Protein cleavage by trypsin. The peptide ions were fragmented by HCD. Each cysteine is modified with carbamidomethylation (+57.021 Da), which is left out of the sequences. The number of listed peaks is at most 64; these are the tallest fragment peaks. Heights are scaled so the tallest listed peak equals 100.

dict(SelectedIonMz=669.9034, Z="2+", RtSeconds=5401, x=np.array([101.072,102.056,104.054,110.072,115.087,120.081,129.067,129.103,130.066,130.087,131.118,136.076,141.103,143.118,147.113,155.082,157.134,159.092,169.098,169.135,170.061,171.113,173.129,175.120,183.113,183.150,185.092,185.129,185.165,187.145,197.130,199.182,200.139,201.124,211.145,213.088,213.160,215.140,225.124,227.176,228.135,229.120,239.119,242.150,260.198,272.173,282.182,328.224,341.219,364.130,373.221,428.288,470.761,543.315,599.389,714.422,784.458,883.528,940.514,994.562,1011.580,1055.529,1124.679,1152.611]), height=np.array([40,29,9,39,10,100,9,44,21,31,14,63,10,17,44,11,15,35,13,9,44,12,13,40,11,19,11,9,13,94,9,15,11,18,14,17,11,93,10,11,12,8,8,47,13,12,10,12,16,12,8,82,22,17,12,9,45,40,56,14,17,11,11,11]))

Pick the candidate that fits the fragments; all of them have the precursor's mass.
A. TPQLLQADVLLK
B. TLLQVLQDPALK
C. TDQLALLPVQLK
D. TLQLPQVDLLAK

Option B: TLLQVLQDPALK. The b and y ions that match come to 2 for A, 10 for B, 2 for C and 4 for D.

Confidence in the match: 99%
Ions assigned:
y1 147.113
y2 260.198
y4 428.288
y5 543.315
y7 784.458
y8 883.528
y9 1011.580
y10 1124.679
b2 215.140
b3 328.224
y1-H2O 129.103
y1-NH3 130.087
y9-NH3 994.562
b2-H2O 197.130
a2 187.145
internal PAL 282.182
internal LQV 341.219
immonium Q 101.072